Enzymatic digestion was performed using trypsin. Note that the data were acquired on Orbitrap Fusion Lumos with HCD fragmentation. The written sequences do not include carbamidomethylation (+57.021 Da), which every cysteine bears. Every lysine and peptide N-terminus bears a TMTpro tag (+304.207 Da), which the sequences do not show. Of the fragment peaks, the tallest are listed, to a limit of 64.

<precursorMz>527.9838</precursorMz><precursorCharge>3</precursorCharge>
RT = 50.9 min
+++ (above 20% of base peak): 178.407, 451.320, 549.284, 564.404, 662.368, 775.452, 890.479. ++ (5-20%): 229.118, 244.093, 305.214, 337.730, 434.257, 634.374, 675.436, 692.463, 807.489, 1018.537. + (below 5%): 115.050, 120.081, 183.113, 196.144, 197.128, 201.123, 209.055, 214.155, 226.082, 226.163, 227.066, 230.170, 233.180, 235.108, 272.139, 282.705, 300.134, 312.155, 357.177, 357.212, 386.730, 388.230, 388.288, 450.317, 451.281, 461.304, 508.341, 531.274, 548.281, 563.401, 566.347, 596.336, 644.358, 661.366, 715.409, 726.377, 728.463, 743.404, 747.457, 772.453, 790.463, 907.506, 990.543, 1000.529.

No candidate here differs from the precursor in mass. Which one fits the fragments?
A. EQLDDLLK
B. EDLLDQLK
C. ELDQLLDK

It's B: EDLLDQLK. Matched b and y ions by option: 6 for A, 12 for B and 5 for C.

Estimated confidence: firm, 99%
Peak identities: 201.123 = int DL-CO, 226.163 = y1++, 229.118 = int DL, 244.093 = int DQ, 282.705 = y2++, 305.214 = intact tag, 357.177 = int LDQ, 434.257 = b1, 451.320 = y1, 531.274 = b2-H2O, 549.284 = b2, 564.404 = y2, 634.374 = a3, 644.358 = b3-H2O, 662.368 = b3, 675.436 = y3-NH3, 692.463 = y3, 747.457 = a4, 775.452 = b4, 790.463 = y4-NH3, 807.489 = y4, 890.479 = b5, 990.543 = a6, 1000.529 = b6-H2O, 1018.537 = b6